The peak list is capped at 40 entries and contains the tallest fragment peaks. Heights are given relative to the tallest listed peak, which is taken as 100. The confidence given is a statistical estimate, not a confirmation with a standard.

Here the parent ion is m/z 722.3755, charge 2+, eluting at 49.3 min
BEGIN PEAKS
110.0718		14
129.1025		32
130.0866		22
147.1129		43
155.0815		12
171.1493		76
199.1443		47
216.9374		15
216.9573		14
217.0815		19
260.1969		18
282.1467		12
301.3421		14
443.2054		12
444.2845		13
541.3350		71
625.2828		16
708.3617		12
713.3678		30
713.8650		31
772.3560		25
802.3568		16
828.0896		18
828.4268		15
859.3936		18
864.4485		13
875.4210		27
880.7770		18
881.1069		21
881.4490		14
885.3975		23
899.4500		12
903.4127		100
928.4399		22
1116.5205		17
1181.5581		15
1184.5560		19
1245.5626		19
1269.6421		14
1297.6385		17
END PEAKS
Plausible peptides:
- RPNPCAYTPPSLK, fairly confident, 90%
PTMs: none
Elemental formula: C64H102N18O18S
Calculated monoisotopic mass: 1442.7340 Da
Precursor error: +1.7 ppm
Backbone bonds with an ion: 5 of 12
From protein: Protein phosphatase 1 regulatory subunit 1B (Ppp1r1b, Q60829)
Species: Mus musculus
Precursor neutral mass: 1442.736 Da
Order not shown by the fragments: R1-Y7, P10-S11
Interpreted peaks: y1-H2O 129.1025, y1-NH3 130.0866, y1 147.1129, y2 260.1969, int(PPS) 282.1467, b8-H2O^2 443.2054, y4 444.2845, y5 541.3350, parent-H2O^2 713.3678, parent-NH3^2 713.8650, b7 802.3568, a8 875.4210, b8-H2O 885.3975, b8 903.4127, b11 1184.5560, y12-H2O 1269.6421, b12 1297.6385

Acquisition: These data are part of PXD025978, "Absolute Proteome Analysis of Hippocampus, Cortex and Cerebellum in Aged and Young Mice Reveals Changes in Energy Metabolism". The sample comes from Mus musculus. Sample details: strain: C57BL/10J; extract: SDS lysate, MED FASP LysC and trypsin digest. The digestion used trypsin. The mass spectrometer used was Q Exactive HF, with HCD as the fragmentation method.